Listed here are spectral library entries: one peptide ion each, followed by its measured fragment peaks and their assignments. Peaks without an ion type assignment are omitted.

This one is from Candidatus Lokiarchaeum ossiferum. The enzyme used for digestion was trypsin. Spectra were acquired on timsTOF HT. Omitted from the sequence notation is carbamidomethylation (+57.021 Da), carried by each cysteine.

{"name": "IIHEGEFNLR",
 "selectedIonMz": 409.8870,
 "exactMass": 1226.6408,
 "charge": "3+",
 "x": [864.422, 402.245, 679.338, 385.222, 549.308, 501.239, 550.301, 735.375, 288.199, 557.784, 846.413, 660.347, 651.343, 364.232],
 "I": [1000, 825, 790, 624, 478, 451, 362, 336, 333, 331, 279, 267, 258, 248],
 "annotation": ["y7", "y3", "b6", "y3-17", "y4", "y8^2+", "b5", "y6", "y2", "y9^2+", "y7-18", "y5-18", "a6", "b3"]}
P(correct): 0.99

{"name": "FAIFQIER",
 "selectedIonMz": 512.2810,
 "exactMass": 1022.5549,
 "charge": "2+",
 "x": [692.373, 805.456, 545.309, 417.248, 219.110, 876.499, 273.152, 400.215, 304.158, 527.294, 261.158],
 "I": [1000, 580, 112, 88, 84, 57, 42, 36, 25, 22, 18],
 "annotation": ["y5", "y6", "y4", "y3", "b2", "y7", "y4^2+", "y3-17", "y2", "y4-18", "int(IF)"]}
P(correct): 0.99

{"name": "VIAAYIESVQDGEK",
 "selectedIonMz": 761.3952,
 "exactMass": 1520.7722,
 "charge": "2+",
 "x": [891.406, 1004.486, 1167.555, 1309.626, 1238.584, 518.298, 355.231, 576.261, 631.379, 284.194, 675.332, 873.392, 559.234, 448.201, 327.240, 490.301, 306.144, 603.386, 213.159, 584.286, 752.386, 655.319, 1291.607],
 "I": [1000, 952, 693, 579, 494, 447, 375, 358, 322, 302, 194, 134, 128, 118, 118, 116, 104, 80, 79, 51, 51, 48, 40],
 "annotation": ["y8", "y9", "y10", "y12", "y11", "b5", "b4", "y5", "b6", "b3", "y6", "y8-18", "y5-17", "y4", "a4", "a5", "int(AAY)", "a6", "b2", "y10^2+", "precursor-18^2+", "y12^2+", "y12-18"]}
P(correct): 0.99

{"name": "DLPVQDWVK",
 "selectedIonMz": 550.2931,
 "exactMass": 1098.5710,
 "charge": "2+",
 "x": [436.238, 871.472, 675.347, 774.415, 547.292, 658.315, 246.178, 853.466, 725.358],
 "I": [1000, 925, 678, 569, 144, 142, 105, 63, 56],
 "annotation": ["y7^2+", "y7", "y5", "y6", "y4", "y5-17", "y2", "y7-18", "int(PVQDWV)"]}
P(correct): 0.99